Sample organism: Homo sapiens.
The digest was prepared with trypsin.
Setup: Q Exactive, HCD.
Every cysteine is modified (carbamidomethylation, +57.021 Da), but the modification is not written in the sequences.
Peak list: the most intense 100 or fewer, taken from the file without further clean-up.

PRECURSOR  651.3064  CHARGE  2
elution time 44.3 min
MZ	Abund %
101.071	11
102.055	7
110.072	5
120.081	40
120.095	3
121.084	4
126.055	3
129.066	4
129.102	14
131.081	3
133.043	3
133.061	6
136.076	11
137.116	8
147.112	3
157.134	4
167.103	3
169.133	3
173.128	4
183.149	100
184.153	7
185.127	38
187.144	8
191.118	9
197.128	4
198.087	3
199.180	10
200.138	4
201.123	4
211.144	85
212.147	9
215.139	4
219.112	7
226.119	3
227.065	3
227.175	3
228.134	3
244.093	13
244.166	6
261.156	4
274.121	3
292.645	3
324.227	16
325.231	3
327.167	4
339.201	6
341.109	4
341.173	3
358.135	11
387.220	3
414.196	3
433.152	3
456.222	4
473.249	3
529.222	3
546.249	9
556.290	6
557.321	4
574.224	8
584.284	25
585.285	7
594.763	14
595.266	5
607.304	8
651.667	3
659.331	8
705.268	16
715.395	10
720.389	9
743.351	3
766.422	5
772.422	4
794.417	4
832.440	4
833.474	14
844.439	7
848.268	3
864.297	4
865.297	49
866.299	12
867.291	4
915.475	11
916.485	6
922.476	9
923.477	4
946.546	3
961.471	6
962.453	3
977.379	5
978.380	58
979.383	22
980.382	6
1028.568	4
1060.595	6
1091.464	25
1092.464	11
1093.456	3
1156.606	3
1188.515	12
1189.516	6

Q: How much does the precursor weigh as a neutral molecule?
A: Applying (m/z − 1.00728) × 2 yields 1300.598 Da.

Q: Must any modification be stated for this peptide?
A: Yes, it is modified: a heavy SILAC label on R10.

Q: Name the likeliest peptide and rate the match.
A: IPIICMCNDR[+10.0083] (confidence 99%)

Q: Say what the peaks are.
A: 183.149 a(2) | 211.144 b(2) | 978.380 y(7) | 865.297 y(6) | 185.127 y(1) | 1091.464 y(8) | 979.383 y(7) isotope | 324.227 b(3) | 705.268 y(5) | 594.763 y(9) 2+ | 866.299 y(6) isotope | 1188.515 y(9) | 1092.464 y(8) isotope | 199.180 int II-CO | 212.147 b(2) isotope | 574.224 y(4) | 184.153 a(2) isotope | 1189.516 y(9) isotope | 980.382 y(7) 2nd isotope | 595.266 y(9) 2+ isotope | 274.121 int IC | 227.175 int II | 325.231 b(3) isotope | 433.152 y(6) 2+ | 414.196 y(3) | 133.043 Imm-C(cam) | 848.268 y(6)-NH3